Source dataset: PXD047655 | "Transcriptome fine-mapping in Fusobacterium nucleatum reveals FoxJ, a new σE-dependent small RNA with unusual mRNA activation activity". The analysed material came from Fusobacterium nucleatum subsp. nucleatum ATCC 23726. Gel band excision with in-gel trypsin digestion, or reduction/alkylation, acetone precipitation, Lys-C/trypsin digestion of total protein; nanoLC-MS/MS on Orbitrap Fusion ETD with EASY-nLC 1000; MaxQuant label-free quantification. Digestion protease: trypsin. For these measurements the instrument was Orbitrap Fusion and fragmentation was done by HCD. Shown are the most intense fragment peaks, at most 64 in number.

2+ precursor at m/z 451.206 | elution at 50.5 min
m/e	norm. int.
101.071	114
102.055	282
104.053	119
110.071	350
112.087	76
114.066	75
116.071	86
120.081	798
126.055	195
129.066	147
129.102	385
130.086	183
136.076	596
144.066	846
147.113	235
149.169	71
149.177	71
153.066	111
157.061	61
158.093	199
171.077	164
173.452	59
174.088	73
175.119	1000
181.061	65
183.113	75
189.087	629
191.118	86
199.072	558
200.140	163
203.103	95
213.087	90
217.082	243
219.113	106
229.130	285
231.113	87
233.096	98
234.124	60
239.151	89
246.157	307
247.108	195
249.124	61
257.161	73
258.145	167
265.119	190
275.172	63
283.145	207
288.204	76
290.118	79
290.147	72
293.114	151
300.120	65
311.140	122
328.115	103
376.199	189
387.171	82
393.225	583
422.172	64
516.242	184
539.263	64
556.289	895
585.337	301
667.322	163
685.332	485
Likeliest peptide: DTEYFAR
How sure: near certain
Alternative assignments: none
PTMs: none | Chemical formula: C40H56N10O14 | Calculated monoisotopic mass: 900.3977 Da | Matched intensity: 60% | Bonds covered: 5 of 6 | Species: Fusobacterium nucleatum | Neutral mass: 900.397 Da
Assignments: 102.055 = Imm-E; 112.087 = Imm-R-NH3; 120.081 = Imm-F; 136.076 = Imm-Y; 158.093 = y1-NH3; 175.119 = y1; 189.087 = a2; 191.118 = int. FA-CO; 199.072 = b2-H2O; 217.082 = b2; 219.113 = int. FA; 229.130 = y2-NH3; 246.157 = y2; 265.119 = int. EY-CO; 283.145 = int. YF-CO; 293.114 = int. EY; 311.140 = int. YF; 328.115 = b3-H2O; 376.199 = y3-NH3; 393.225 = y3; 539.263 = y4-NH3; 556.289 = y4; 667.322 = y5-H2O; 685.332 = y5